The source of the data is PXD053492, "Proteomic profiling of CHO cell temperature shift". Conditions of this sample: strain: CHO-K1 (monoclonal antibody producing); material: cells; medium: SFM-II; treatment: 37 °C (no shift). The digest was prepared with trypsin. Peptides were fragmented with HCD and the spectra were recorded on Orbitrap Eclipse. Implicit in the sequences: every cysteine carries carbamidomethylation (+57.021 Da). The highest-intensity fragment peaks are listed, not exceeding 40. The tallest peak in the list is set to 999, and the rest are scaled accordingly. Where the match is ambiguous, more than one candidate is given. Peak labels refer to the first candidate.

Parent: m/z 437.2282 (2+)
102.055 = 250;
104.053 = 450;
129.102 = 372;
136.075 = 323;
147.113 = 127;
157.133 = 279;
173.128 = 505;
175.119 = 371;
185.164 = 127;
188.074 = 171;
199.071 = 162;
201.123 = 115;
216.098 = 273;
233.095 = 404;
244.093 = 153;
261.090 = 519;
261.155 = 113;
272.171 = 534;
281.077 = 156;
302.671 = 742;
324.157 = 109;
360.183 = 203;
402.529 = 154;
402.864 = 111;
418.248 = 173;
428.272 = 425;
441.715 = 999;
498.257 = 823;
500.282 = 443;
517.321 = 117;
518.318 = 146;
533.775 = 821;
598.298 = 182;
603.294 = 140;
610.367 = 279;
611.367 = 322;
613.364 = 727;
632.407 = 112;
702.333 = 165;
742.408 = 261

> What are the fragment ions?
102.055: E immonium
104.053: M immonium
175.119: y1+
233.095: a2+
261.090: b2+
272.171: y2+
500.282: y4+
613.364: y5+
742.408: y6+

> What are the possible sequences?
- MEIVEPR, 99%

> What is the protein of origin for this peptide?
Nucleolar GTP-binding protein 1 (Gtpbp4, G3GR93), residues 388 to 394.

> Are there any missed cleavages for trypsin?
None present.

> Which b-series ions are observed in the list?
b2.

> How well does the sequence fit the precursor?
Calc. m/z 437.2286, error -0.8 ppm.